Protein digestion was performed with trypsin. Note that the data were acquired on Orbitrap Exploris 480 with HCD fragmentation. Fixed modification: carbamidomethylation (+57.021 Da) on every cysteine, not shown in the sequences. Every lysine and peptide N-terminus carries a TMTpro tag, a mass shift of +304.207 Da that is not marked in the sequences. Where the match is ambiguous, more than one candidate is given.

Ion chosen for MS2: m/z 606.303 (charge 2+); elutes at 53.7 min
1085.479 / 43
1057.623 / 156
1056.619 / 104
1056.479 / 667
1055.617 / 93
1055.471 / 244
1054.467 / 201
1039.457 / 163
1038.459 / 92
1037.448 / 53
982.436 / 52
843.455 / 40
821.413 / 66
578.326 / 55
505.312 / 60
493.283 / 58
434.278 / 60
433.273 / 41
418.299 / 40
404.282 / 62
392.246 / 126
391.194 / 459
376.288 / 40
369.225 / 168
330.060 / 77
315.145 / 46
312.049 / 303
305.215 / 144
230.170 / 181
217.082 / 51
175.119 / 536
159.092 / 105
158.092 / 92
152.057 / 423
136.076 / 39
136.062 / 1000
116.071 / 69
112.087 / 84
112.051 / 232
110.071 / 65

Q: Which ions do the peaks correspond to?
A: {"175.12": "y1", "391.19": "y3", "392.25": "b1", "578.33": "b2", "821.41": "b4", "158.09": "y1-NH3", "112.09": "R-NH3 immonium", "159.09": "W immonium", "305.22": "tag ion"}

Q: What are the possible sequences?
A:
1) SWQDSER: almost certain

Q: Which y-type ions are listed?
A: y1 and y3.

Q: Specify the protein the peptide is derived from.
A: Integrator complex subunit 13 (INTS13, Q9NVM9), residues 596 to 602.

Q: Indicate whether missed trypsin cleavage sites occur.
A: It has none.